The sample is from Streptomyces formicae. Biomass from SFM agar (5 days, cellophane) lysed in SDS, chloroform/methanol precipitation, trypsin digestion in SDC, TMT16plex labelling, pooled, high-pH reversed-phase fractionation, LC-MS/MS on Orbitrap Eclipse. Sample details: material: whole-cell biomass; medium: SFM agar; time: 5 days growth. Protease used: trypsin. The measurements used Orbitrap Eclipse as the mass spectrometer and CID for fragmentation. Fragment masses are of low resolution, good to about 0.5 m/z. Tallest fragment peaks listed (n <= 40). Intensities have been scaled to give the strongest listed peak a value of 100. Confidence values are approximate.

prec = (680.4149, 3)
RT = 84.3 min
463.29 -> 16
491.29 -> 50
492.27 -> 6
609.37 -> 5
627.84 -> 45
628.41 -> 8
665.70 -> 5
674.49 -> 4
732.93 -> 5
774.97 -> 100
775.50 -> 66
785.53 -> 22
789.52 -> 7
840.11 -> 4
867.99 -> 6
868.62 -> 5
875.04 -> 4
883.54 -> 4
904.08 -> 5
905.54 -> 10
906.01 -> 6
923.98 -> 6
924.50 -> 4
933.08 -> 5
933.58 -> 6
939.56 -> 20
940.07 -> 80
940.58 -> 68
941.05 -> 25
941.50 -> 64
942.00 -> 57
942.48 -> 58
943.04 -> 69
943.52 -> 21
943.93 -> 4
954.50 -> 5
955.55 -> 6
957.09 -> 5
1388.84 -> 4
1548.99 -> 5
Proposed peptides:
  [+304.2071]-WPYAK[+304.2071]PLLTSVR - near certain
Formula: C85[13C]14H157N19[15N]4O22
Error: +0.2 ppm
Share of listed intensity explained: 32%
Cleavages seen: 8 of 11
From protein: Neopullulanase / Maltodextrin glucosidase (KY5_2221c, A0A291Q692)
Residues: 772-783
Observed mass: 2038.223 Da
Fragment matches: a1 463.29, b1 491.29, b1 M+1 492.27, y8 2+ 609.37, b5 2+ 627.84, precursor-H2O 3+ 674.49, b7 2+ 732.93, y11 2+ 774.97, y7 785.53, b8 2+ 789.52, b9 2+ 840.11, b10 2+ 883.54, b11-H2O 2+ 923.98, b11 2+ 933.08, y11 1548.99